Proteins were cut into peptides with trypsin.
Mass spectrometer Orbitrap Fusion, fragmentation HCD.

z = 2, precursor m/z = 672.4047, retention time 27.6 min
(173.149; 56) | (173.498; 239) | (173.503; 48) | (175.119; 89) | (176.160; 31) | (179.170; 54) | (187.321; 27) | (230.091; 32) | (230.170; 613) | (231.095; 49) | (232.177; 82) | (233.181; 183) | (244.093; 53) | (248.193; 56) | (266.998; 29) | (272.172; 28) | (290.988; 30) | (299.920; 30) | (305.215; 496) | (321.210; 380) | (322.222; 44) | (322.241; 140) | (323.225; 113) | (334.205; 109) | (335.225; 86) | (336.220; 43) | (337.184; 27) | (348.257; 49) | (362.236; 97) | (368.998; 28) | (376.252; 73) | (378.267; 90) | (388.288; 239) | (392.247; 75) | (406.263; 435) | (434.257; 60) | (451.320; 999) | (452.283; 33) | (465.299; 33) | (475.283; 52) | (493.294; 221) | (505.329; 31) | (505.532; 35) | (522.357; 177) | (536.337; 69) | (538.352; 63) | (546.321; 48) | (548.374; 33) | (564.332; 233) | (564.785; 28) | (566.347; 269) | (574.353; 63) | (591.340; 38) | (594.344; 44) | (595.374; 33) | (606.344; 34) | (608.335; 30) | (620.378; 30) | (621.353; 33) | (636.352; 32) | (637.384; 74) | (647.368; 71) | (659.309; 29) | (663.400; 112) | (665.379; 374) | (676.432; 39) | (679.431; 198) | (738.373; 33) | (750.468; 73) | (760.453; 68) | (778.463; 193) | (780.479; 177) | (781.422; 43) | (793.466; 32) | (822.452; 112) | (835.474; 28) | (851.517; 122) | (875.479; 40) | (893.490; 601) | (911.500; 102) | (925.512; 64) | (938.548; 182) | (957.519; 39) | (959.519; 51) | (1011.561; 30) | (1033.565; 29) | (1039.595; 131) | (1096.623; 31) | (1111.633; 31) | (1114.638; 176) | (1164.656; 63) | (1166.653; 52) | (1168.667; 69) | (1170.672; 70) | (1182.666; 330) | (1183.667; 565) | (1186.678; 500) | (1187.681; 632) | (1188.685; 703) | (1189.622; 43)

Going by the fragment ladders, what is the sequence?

From precursor m/z 672.4047 and charge 2+, the neutral mass comes to 1342.795 Da.

y series (read from the C-terminus; start 19.018, water plus a proton):
y1 451.320: +432.302 = K(+304.21)
y2 566.347: +115.027 = D
y3 679.431: +113.084 = L/I
y4 780.479: +101.048 = T
y5 851.517: +71.038 = A
y6 938.548: +87.031 = S
Step from the final y ion to the whole peptide (MH+): 405.25 = T with the terminal +304.21

b series, N-terminal end first, starting from the mass of a proton (1.007):
b1 406.263: +405.256 = T with the terminal +304.21
b2 493.294: +87.031 = S
b3 564.332: +71.038 = A
b4 665.379: +101.047 = T
b5 778.463: +113.084 = L/I
b6 893.490: +115.027 = D
The gap from the last b ion to the whole peptide (MH+, less water) is 432.30, which corresponds to K(+304.21)

The assignment is (+304.21)-TSATLDK(+304.21), and calculation gives its mass as 1342.795 Da. The steps do not tell L from I, so the letters chosen there are not shown by the ladders.

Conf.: 99%
Ion assignments:
cleaved tag	305.215
a1	378.267
b1	406.263
y1	451.320
a2	465.299
b2-H2O	475.283
b2	493.294
a3	536.337
b3-H2O	546.321
b3	564.332
y2	566.347
a4	637.384
b4-H2O	647.368
prec-H2O++	663.400
b4	665.379
y3	679.431
a5	750.468
b5-H2O	760.453
b5	778.463
y4	780.479
y5	851.517
b6-H2O	875.479
b6	893.490
y6	938.548